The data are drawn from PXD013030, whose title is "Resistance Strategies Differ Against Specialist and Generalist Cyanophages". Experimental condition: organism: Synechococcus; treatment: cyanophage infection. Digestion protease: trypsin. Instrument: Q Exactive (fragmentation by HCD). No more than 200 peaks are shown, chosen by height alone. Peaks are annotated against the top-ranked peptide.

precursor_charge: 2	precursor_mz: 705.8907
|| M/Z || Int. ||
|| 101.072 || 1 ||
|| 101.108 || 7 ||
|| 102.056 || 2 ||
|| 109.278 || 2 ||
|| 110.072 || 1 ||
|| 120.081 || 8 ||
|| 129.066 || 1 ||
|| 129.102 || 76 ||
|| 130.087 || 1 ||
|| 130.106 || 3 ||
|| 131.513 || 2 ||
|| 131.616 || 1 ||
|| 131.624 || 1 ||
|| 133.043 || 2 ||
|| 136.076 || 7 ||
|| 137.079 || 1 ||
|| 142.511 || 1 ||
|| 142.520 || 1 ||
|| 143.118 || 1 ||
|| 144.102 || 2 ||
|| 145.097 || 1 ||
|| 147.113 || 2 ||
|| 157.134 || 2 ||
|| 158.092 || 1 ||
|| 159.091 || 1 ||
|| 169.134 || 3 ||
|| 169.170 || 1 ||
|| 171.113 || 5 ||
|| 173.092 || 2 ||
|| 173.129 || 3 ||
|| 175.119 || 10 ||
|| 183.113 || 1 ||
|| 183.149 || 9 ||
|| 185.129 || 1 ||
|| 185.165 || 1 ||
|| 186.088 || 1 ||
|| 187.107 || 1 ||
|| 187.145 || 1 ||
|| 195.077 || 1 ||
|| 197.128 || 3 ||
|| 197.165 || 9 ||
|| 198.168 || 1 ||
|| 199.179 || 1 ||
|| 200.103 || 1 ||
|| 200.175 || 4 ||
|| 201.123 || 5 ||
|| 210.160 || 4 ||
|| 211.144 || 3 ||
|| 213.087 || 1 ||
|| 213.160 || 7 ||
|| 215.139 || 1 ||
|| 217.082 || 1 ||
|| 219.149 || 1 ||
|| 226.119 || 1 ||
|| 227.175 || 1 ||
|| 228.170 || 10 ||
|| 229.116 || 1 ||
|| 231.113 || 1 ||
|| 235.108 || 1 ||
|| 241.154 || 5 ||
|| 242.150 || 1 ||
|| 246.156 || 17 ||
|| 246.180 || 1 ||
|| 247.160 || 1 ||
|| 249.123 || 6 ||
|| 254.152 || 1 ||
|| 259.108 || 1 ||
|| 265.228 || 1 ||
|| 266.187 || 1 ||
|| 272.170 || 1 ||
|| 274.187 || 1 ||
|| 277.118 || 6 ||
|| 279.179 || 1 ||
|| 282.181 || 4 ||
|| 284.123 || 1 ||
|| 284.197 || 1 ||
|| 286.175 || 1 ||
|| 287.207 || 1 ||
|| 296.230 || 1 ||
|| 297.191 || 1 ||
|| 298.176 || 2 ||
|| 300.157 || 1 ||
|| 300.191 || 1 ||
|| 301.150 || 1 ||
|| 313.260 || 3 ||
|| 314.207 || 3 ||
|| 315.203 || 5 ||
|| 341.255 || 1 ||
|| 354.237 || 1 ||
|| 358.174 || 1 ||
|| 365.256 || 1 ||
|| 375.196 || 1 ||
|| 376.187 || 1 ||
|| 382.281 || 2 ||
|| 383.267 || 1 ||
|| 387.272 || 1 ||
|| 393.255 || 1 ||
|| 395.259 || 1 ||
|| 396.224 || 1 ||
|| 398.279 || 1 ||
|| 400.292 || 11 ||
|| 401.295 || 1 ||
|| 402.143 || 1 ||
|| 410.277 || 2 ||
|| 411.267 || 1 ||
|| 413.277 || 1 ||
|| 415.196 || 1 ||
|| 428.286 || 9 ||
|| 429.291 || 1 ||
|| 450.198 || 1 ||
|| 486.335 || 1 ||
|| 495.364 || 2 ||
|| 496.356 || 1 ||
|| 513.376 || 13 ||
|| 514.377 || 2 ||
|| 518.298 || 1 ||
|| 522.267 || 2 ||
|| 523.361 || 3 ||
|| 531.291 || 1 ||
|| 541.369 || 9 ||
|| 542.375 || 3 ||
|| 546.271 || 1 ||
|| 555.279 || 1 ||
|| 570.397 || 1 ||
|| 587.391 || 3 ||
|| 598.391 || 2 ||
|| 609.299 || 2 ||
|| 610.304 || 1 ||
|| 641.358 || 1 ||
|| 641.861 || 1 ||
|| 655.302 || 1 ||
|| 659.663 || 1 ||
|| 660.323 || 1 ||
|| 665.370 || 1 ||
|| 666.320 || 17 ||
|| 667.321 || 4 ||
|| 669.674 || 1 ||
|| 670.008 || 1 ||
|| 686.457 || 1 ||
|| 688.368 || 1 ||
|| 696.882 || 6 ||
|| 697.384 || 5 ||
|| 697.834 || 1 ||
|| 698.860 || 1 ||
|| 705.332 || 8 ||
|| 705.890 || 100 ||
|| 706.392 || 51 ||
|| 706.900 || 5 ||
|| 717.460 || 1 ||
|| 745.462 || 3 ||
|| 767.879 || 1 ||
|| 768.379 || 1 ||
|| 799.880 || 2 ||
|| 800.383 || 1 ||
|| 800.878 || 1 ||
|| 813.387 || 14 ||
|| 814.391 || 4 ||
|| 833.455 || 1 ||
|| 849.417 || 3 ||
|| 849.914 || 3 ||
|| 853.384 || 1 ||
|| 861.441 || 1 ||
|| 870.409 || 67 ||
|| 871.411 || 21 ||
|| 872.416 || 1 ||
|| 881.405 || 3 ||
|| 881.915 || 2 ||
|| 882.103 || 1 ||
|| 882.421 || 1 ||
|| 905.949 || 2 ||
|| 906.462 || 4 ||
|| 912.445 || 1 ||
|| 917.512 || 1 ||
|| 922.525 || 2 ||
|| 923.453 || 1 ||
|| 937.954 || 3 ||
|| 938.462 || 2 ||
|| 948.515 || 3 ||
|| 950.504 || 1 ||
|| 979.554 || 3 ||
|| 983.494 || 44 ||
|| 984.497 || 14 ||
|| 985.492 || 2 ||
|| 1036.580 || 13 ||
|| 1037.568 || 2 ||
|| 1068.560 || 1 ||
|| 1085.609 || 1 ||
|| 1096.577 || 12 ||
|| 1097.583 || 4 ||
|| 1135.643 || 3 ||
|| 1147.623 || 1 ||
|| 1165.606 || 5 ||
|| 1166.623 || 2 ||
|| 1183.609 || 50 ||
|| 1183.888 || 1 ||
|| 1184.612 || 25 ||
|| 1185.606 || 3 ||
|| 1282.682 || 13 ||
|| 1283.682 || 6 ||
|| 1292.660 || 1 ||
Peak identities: a1 = 101.11, immonium E = 102.06, immonium F = 120.08, internal-LG-CO = 143.12, y1-NH3 = 158.09, internal-LG = 171.11, internal-VT-CO = 173.13, y1 = 175.12, internal-VT-H2O = 183.11, internal-VL-CO = 185.17, a2 = 200.18, internal-VT = 201.12, b2-H2O = 210.16, b2-NH3 = 211.14, internal-VL = 213.16, b2 = 228.17, internal-SF = 235.11, y2 = 246.16, y2+i = 247.16, internal-FE-CO = 249.12, internal-FE-H2O = 259.11, internal-FE = 277.12, internal-VTV-H2O = 282.18, internal-VTV = 300.19, internal-TVL = 314.21, y3-NH3 = 358.17, y3 = 375.20, a4 = 400.29, a4+i = 401.30, b4-H2O = 410.28, internal-VTVL = 413.28, b4 = 428.29, b4+i = 429.29, a5 = 513.38, a5+i = 514.38, y4 = 522.27, b5-H2O = 523.36, b5 = 541.37, b5+i = 542.38, a6 = 570.40, b6 = 598.39, y5 = 609.30, y5+i = 610.30, y6 = 666.32, y6+i = 667.32, precursor-H2O^2 = 696.88, precursor-H2O^2+i = 697.38, precursor^2 = 705.89, precursor^2+i = 706.39, precursor^2+2i = 706.90, a7 = 717.46, b7 = 745.46, y7 = 813.39, y7+i = 814.39, y8-NH3 = 853.38, y8 = 870.41, y8+i = 871.41, y8+2i = 872.42, y9 = 983.49, y9+i = 984.50, y9+2i = 985.49, b10 = 1036.58, b10+i = 1037.57, b11-H2O = 1147.62, y11 = 1183.61, y11+i = 1184.61, y11+2i = 1185.61, y12 = 1282.68, y12+i = 1283.68
Matches: {"KVTVLGFGSFEAR": "moderate", "KVTLVGFGSFEAR": "very weak"}
The peaks leave doubt about the order of one residue pair.
Observed mass: 1409.767 Da